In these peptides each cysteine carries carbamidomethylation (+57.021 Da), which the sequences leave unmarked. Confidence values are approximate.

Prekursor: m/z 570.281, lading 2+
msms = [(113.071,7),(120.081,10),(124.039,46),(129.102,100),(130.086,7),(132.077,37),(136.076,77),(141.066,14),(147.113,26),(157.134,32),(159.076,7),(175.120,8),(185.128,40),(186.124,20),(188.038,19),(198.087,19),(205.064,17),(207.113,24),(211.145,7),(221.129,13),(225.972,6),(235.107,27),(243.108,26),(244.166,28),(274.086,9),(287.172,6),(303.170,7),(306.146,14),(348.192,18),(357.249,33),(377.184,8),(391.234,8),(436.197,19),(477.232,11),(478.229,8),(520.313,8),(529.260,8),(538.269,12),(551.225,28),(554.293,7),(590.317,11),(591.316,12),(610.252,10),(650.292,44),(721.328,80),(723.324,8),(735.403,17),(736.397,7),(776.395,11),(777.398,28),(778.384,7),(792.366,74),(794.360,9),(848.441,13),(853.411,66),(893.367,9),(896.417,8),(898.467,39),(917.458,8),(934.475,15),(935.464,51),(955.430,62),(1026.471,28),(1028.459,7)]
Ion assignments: 175.120 y_1, 436.197 y_3, 551.225 y_4, 650.292 y_5, 721.328 y_6, 792.366 y_7, 955.430 y_8, 1026.471 y_9, 185.128 b_2, 348.192 b_3, 157.134 a_2, 306.146 internal-AYA, 377.184 internal-AYAA, 136.076 Y immonium
Top hit: IAYAAVDCTR [confident]
Matched intensity: 37%
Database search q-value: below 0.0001
Precursor neutral mass: 1138.547 Da
Stretches of unproven order: C8-T9

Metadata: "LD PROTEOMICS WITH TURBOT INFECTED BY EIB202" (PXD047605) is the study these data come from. Sample source (organism): Scophthalmus maximus. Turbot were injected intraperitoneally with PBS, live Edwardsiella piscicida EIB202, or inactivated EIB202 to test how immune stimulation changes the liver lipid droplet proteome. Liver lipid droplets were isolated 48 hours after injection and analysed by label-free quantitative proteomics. Sample details: material: liver lipid droplets; time: 48 hours post-injection; treatment: PBS injection (control). Proteolytic enzyme: trypsin. The measurements used Q Exactive HF as the mass spectrometer and HCD for fragmentation.